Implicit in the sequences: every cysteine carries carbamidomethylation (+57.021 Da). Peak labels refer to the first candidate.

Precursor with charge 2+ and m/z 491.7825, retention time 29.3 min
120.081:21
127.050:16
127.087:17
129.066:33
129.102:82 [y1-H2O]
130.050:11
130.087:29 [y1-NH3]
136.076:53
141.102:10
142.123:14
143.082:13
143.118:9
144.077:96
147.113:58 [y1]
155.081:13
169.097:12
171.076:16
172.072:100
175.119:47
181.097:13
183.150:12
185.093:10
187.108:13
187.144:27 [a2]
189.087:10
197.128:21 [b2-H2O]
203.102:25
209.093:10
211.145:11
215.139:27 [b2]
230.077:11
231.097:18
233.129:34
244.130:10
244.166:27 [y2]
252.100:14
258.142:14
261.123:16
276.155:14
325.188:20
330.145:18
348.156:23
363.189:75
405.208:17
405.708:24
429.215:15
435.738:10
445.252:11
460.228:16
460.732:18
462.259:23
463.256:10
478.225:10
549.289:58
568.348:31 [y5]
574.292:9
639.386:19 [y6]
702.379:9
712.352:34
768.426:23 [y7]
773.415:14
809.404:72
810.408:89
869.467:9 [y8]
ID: LTEAPINPK (99%)
Mods: none; Matched intensity: 22%; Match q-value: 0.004; Neutral mass: 981.550 Da; Cleavage: one end was not made by the enzyme; Order taken from the database: P5-N7

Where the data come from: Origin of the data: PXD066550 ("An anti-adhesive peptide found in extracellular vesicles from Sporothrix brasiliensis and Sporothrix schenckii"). The sample was prepared from Sporothrix sp. Proteolysis: trypsin. MS2 spectra: HCD, acquired on Orbitrap Exploris 480.